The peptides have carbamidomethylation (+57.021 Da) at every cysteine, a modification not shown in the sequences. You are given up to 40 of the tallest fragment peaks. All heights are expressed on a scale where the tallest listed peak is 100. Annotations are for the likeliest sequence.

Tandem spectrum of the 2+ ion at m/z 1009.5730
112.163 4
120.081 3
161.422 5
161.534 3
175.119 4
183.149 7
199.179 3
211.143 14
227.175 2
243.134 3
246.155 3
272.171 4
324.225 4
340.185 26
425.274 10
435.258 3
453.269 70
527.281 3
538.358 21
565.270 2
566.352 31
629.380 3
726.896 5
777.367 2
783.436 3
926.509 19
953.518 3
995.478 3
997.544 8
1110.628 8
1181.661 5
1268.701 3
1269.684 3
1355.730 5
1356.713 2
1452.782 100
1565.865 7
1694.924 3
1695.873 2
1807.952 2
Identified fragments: {"y1": 175.119, "a2": 183.149, "int(LL-CO)": 199.179, "b2": 211.143, "int(LL)": 227.175, "int(LE)": 243.134, "y2": 272.171, "b3": 324.225, "int(PLE)": 340.185, "a4": 425.274, "b4-H2O": 435.258, "b4": 453.269, "int(PSSALA)": 527.281, "a5": 538.358, "b5": 566.352, "y5": 629.380, "y14^2": 726.896, "y15^2": 783.436, "y8": 926.509, "y9": 997.544, "y10": 1110.628, "y11": 1181.661, "y12": 1268.701, "y13": 1355.730, "y14": 1452.782, "y15": 1565.865}
Plausible peptides: {"IPLEIPSSALAPAELLMPR": 0.99}
PTMs: none | Calculated mass: 2017.1282 Da | Precursor mass error: +1.6 ppm | Matched intensity: 90% | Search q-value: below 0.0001 | Residues the ladder does not order: I1-P2, P12-E14, L15-M17

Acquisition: The sample was sourced from Marchantia polymorpha. Sample details: run type: fraction series; material: thallus with rhizoids; pooled conditions: Tak-1, Tak-2, Mpfer-1, Mpmri-1; extract: strong cation exchange fractionation; fraction: SCX fraction 8. Digest: trypsin. Acquisition: HCD on Q Exactive Plus.